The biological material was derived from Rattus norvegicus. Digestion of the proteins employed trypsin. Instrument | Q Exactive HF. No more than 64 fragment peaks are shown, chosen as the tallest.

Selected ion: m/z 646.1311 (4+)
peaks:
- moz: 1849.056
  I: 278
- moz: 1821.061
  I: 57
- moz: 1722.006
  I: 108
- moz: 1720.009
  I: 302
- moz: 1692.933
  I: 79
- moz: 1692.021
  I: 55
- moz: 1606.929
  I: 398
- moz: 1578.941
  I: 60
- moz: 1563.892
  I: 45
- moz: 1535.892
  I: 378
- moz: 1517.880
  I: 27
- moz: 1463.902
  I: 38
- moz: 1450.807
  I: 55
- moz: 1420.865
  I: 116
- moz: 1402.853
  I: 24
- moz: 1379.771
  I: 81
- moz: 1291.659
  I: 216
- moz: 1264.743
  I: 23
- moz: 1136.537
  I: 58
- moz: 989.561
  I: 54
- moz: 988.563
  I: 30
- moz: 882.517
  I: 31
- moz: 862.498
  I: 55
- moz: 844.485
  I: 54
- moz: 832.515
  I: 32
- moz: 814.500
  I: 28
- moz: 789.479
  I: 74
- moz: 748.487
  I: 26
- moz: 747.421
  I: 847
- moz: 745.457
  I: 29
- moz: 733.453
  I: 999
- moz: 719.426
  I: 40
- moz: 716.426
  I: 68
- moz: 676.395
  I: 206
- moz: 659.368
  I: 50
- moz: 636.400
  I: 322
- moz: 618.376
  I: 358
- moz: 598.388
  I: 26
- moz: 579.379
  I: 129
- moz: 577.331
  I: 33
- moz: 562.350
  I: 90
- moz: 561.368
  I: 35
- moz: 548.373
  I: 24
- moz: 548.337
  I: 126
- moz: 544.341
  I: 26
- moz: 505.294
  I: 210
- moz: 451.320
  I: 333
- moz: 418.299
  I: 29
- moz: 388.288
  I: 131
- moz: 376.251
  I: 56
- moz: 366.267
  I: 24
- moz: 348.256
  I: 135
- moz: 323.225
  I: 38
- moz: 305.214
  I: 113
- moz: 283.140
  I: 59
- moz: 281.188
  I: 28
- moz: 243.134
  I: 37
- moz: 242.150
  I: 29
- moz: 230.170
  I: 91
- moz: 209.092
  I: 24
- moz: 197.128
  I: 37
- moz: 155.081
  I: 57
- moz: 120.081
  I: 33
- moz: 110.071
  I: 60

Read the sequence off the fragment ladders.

The neutral mass calculated from the precursor m/z 646.1311 and charge 4+ is 2580.495 Da.

From the C-terminus, the y series, with water plus one proton (19.018) as its origin:
y1 451.320: +432.302 = K(+304.21)
y2 579.379: +128.059 = Q
y3 636.400: +57.021 = G
y4 733.453: +97.053 = P
y5 862.498: +129.045 = E
y ion 1722.006: +859.508 = a gap (residues unknown)
What remains between the final y ion and the whole peptide (MH+)? 859.50 = a gap (residues unknown)

b series, N-terminal residue first, counted from a proton (1.007):
b1 376.251: +375.244 = A with the terminal +304.21
b2 505.294: +129.043 = E
b3 618.376: +113.082 = L/I
b4 747.421: +129.045 = E
b6 988.563: +241.142 = maybe L/I + Q; order not shown
b7 1420.865: +432.302 = K(+304.21)
b8 1535.892: +115.027 = D
b9 1606.929: +71.037 = A
b10 1720.009: +113.080 = L/I
b11 1849.056: +129.047 = E

The complement of y 1722.006 lies 113.08 from b 747.421: L/I
The complement of y 1722.006 lies 128.06 from b 988.563: Q

The matching sequence is (tmtpro)-AELEIQK(tmtpro)DALEPGQK(tmtpro), which has a calculated mass of 2580.494 Da. The masses do not tell L from I, so that choice is not read from the ladders.

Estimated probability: 99%
Fragment ions: 155.081 [int(PG)]; 242.150 [int(IQ)]; 243.134 [int(EL)]; 283.140 [int(PGQ)]; 305.214 [whole tag]; 348.256 [a1]; 376.251 [b1]; 451.320 [y1]; 505.294 [b2]; 548.337 [int(K(tmtpro)D)]; 561.368 [y2-H2O]; 562.350 [y2-NH3]; 579.379 [y2]; 618.376 [b3]; 636.400 [y3]; 676.395 [int(QK(tmtpro)D)]; 716.426 [y4-NH3]; 719.426 [a4]; 733.453 [y4]; 747.421 [b4]; 789.479 [int(IQK(tmtpro)D)]; 844.485 [y5-H2O]; 862.498 [y5]; 988.563 [b6]; 1402.853 [b7-H2O]; 1420.865 [b7]; 1517.880 [b8-H2O]; 1535.892 [b8]; 1578.941 [a9]; 1606.929 [b9]; 1692.021 [a10]; 1720.009 [b10]; 1722.006 [y10]; 1821.061 [a11]; 1849.056 [b11]